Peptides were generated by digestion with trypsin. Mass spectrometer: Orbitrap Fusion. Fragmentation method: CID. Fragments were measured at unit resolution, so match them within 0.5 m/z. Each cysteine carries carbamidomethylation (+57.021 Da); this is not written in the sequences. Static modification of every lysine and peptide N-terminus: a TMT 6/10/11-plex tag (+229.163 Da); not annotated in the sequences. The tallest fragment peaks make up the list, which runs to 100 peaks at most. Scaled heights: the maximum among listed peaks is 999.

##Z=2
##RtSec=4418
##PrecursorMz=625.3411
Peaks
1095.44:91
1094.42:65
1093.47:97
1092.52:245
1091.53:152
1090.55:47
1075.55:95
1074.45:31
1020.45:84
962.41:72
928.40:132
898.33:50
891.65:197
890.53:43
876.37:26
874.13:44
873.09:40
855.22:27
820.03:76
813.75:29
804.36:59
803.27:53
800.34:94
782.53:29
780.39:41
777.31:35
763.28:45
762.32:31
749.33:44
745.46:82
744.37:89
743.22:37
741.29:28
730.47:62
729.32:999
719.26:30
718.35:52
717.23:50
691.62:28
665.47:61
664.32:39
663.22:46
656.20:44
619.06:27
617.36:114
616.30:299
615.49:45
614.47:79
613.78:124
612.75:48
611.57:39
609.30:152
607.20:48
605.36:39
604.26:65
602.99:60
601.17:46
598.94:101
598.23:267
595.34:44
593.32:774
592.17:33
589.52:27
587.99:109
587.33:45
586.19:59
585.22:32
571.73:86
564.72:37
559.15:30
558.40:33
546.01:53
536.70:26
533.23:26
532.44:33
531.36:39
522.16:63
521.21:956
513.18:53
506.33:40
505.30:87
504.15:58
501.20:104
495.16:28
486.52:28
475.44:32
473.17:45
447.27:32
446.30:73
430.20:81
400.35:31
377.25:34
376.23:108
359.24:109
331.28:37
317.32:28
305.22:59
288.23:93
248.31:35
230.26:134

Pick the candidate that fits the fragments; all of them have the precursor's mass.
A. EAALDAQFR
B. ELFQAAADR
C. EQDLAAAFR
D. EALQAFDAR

The answer is EAALDAQFR, option A. In terms of matched b and y ions, the counts are 13 for A, 5 for B, 6 for C and 6 for D.

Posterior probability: 99%
Peak annotations: 359.24 -> b1; 430.20 -> b2; 473.17 -> a3; 501.20 -> b3; 504.15 -> y4-NH3; 521.21 -> y4; 522.16 -> y4 iso1; 616.30 -> prec-H2O++; 729.32 -> b5; 730.47 -> b5 iso1; 749.33 -> y6; 800.34 -> b6; 928.40 -> b7; 1075.55 -> b8